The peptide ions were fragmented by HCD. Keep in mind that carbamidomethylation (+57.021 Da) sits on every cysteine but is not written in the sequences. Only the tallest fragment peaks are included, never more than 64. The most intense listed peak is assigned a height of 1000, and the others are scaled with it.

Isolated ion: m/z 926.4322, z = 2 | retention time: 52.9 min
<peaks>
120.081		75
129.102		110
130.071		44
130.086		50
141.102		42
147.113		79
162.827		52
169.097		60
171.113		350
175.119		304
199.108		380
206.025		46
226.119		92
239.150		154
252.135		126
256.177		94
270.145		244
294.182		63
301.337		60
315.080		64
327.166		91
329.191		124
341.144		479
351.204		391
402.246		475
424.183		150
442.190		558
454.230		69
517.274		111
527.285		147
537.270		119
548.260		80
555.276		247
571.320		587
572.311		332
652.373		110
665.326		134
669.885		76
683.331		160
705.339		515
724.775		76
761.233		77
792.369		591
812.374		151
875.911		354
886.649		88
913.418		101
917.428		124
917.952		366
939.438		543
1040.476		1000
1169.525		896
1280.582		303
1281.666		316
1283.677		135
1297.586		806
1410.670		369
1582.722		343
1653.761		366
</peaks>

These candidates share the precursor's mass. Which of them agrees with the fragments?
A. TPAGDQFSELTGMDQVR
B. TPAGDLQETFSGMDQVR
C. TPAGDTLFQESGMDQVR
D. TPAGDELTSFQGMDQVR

TPAGDLQETFSGMDQVR, candidate B. How many b and y ions does each candidate match? 12 for A, 21 for B, 13 for C and 12 for D.

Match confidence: 99%
Peaks accounted for:
m/z 120.081: Imm-F
m/z 141.102: int. PA-28
m/z 169.097: int. PA
m/z 171.113: a2
m/z 175.119: y1
m/z 199.108: b2
m/z 226.119: int. PAG
m/z 252.135: b3-18
m/z 256.177: y2-18
m/z 270.145: b3
m/z 327.166: b4
m/z 341.144: int. PAGD
m/z 402.246: y3
m/z 424.183: b5-18
m/z 442.190: b5
m/z 454.230: int. PAGDL
m/z 517.274: y4
m/z 527.285: a6
m/z 537.270: b6-18
m/z 555.276: b6
m/z 665.326: b7-18
m/z 683.331: b7
m/z 705.339: y6
m/z 792.369: y7
m/z 812.374: b8
m/z 875.911: y16^2+
m/z 913.418: b9
m/z 917.428: precursor-18^2+
m/z 939.438: y8
m/z 1040.476: y9
m/z 1169.525: y10
m/z 1297.586: y11
m/z 1410.670: y12
m/z 1582.722: y14
m/z 1653.761: y15